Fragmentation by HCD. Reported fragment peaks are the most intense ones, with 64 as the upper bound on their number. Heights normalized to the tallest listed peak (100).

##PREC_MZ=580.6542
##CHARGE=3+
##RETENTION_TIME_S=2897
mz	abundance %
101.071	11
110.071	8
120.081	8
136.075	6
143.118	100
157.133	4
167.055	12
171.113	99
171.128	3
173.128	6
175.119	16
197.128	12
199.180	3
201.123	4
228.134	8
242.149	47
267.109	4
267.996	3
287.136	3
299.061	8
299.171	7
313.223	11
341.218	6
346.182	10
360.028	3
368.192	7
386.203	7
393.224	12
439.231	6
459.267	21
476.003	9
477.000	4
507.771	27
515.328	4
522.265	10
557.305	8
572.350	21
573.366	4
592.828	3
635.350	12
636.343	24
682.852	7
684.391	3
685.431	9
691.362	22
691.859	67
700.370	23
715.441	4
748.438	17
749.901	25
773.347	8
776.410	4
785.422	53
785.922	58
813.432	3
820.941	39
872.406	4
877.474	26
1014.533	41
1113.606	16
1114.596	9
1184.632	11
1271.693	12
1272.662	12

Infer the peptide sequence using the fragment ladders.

At charge 3+, a precursor m/z of 580.6542 gives a neutral mass of 1738.941 Da.

y-ion ladder, read starting at the C-terminus, from H2O plus a proton (19.018):
y1 175.119: +156.101 = R
y3 393.224: +218.105 = maybe A + F; order not shown
y4 522.265: +129.041 = E
y5 635.350: +113.085 = L/I
y6 748.438: +113.088 = L/I
y7 877.474: +129.036 = E
y8 1014.533: +137.059 = H
y9 1113.606: +99.073 = V
y10 1184.632: +71.026 = A
The gap from the last y ion to the whole peptide (MH+) is 555.32, which corresponds to a gap, left open

b ladder from the N-terminus, baseline proton = 1.007:
b2 171.113: +170.106 = maybe A + V, or G + L/I; order not shown
b3 242.149: +71.036 = A
b4 341.218: +99.069 = V

The complement of y 1184.632 lies 215.11 from b 341.218: maybe N + T, or Q + S; order not shown

From these steps alone: [gap 170.106]AV[gap 215.11]AVHELLE[gap 218.105]R. L is written for L/I.

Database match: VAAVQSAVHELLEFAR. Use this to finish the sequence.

170.106: VA, 170.106 by calculation
215.11: QS, 215.091 by calculation
218.105: FA, 218.106 by calculation
Calculated mass 1738.937 Da; observed 1738.941 Da.

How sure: 0.99
Identified fragments:
* 101.071 = Imm-Q
* 110.071 = Imm-H
* 120.081 = Imm-F
* 143.118 = a2
* 171.113 = b2
* 175.119 = y1
* 228.134 = int VQ
* 242.149 = b3
* 267.109 = int HE
* 287.136 = int QSA
* 299.171 = int AVQ
* 313.223 = a4
* 341.218 = b4
* 386.203 = int AVQS
* 393.224 = y3
* 507.771 = y8^2
* 522.265 = y4
* 557.305 = y9^2
* 592.828 = y10^2
* 635.350 = y5
* 636.343 = y11^2
* 691.362 = y12-H2O^2
* 691.859 = y12-NH3^2
* 700.370 = y12^2
* 748.438 = y6
* 749.901 = y13^2
* 776.410 = y14-H2O^2
* 785.422 = y14^2
* 785.922 = y14^2 M+1
* 820.941 = y15^2
* 877.474 = y7
* 1014.533 = y8
* 1113.606 = y9
* 1184.632 = y10